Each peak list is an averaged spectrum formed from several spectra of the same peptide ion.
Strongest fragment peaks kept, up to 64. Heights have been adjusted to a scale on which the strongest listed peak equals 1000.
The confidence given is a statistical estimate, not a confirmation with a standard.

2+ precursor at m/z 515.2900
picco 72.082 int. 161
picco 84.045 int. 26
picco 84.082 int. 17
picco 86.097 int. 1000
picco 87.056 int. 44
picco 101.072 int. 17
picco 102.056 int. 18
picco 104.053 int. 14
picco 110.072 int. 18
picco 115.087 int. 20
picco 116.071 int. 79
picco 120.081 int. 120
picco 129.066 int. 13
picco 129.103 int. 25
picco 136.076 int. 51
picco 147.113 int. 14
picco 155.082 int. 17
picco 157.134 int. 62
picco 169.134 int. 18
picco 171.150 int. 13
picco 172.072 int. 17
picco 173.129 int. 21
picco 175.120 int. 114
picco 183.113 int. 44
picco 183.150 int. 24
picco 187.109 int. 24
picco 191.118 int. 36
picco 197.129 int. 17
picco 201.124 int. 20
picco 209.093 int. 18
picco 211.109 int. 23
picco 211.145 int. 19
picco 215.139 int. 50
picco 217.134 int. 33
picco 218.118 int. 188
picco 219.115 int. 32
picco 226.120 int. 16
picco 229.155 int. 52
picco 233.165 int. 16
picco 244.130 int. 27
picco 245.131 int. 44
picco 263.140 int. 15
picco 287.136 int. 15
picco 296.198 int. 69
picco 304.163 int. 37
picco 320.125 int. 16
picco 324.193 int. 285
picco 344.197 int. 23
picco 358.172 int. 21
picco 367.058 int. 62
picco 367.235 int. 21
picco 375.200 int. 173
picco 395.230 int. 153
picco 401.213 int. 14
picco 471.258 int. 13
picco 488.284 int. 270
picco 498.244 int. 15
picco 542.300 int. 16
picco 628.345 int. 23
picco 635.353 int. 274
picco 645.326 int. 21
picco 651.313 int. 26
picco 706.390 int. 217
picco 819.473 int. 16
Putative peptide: E[Glu->pyro-Glu]VIAFLAER - 99%
Formula: C48H76N12O13 | Theoretical neutral mass: 1028.5655 Da | Share of listed intensity explained: 72% | Source protein: RNA chaperone ProQ (proQ, P45577) | Organism: Escherichia coli | Order not shown by the fragments: E1-V2
Fragment assignments:
picco 72.082 int. 161 "V immonium"
picco 84.045 int. 26 "a1"
picco 84.082 int. 17 "n/a"
picco 86.097 int. 1000 "L/I immonium"
picco 87.056 int. 44 "n/a"
picco 101.072 int. 17 "n/a"
picco 102.056 int. 18 "E immonium"
picco 104.053 int. 14 "n/a"
picco 110.072 int. 18 "n/a"
picco 115.087 int. 20 "n/a"
picco 116.071 int. 79 "n/a"
picco 120.081 int. 120 "F immonium"
picco 129.066 int. 13 "n/a"
picco 129.103 int. 25 "n/a"
picco 136.076 int. 51 "n/a"
picco 147.113 int. 14 "n/a"
picco 155.082 int. 17 "n/a"
picco 157.134 int. 62 "n/a"
picco 169.134 int. 18 "n/a"
picco 171.150 int. 13 "n/a"
picco 172.072 int. 17 "n/a"
picco 173.129 int. 21 "n/a"
picco 175.120 int. 114 "y1"
picco 183.113 int. 44 "a2"
picco 183.150 int. 24 "n/a"
picco 187.109 int. 24 "n/a"
picco 191.118 int. 36 "internal AF-CO"
picco 197.129 int. 17 "n/a"
picco 201.124 int. 20 "n/a"
picco 209.093 int. 18 "n/a"
picco 211.109 int. 23 "b2"
picco 211.145 int. 19 "n/a"
picco 215.139 int. 50 "n/a"
picco 217.134 int. 33 "n/a"
picco 218.118 int. 188 "n/a"
picco 219.115 int. 32 "internal AF"
picco 226.120 int. 16 "n/a"
picco 229.155 int. 52 "n/a"
picco 233.165 int. 16 "n/a"
picco 244.130 int. 27 "n/a"
picco 245.131 int. 44 "n/a"
picco 263.140 int. 15 "n/a"
picco 287.136 int. 15 "y2-NH3"
picco 296.198 int. 69 "a3"
picco 304.163 int. 37 "y2"
picco 320.125 int. 16 "n/a"
picco 324.193 int. 285 "b3"
picco 344.197 int. 23 "n/a"
picco 358.172 int. 21 "y3-NH3"
picco 367.058 int. 62 "n/a"
picco 367.235 int. 21 "a4"
picco 375.200 int. 173 "y3"
picco 395.230 int. 153 "b4"
picco 401.213 int. 14 "n/a"
picco 471.258 int. 13 "y4-NH3"
picco 488.284 int. 270 "y4"
picco 498.244 int. 15 "n/a"
picco 542.300 int. 16 "b5"
picco 628.345 int. 23 "n/a"
picco 635.353 int. 274 "y5"
picco 645.326 int. 21 "n/a"
picco 651.313 int. 26 "n/a"
picco 706.390 int. 217 "y6"
picco 819.473 int. 16 "y7"

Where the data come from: The sample comes from Escherichia coli. Spectra were acquired by HCD fragmentation.